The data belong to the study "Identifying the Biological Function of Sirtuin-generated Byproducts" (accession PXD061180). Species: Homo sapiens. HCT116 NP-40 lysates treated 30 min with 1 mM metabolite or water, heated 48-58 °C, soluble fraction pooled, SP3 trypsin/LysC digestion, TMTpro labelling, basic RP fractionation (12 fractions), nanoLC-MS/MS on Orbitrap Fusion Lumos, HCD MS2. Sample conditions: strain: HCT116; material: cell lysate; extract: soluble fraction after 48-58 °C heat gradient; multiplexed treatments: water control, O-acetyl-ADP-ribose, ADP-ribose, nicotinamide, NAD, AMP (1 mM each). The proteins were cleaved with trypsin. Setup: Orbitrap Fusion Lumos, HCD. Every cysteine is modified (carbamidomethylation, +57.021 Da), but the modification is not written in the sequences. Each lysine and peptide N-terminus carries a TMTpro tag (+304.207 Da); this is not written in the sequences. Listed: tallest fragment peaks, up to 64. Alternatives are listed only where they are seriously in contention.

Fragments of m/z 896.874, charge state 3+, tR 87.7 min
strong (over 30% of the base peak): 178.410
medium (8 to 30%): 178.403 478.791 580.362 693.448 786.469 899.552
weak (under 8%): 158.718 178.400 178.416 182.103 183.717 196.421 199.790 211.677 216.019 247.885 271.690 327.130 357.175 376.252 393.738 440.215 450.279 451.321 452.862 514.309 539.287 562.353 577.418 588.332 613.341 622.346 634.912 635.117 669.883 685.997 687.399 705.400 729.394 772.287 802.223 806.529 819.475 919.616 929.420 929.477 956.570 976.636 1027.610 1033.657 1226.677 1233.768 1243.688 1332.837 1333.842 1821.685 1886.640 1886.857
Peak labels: 451.32: y1, 580.36: y2, 693.45: y3, 806.53: y4, 919.62: y5, 976.64: y6, 1033.66: y7, 1233.77: y9, 1332.84: y10, 376.25: b1, 588.33: b3, 687.40: b4, 786.47: b5, 899.55: b6, 956.57: b7, 1027.61: b8, 1243.69: b10, 562.35: y2-H2O, 357.18: int(IGAD), 1333.84: y10 iso1
Sequence: APDVVIGADTIVTVGGLILEK (confidence 99%)
Mods: only the fixed ones | Chemical formula: C110[13C]14H212N24[15N]4O36 | Calculated mass: 2687.5970 Da | Cleavages seen: 17 of 20 | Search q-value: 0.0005 | Taxon: Homo sapiens | Measured neutral mass: 2687.600 Da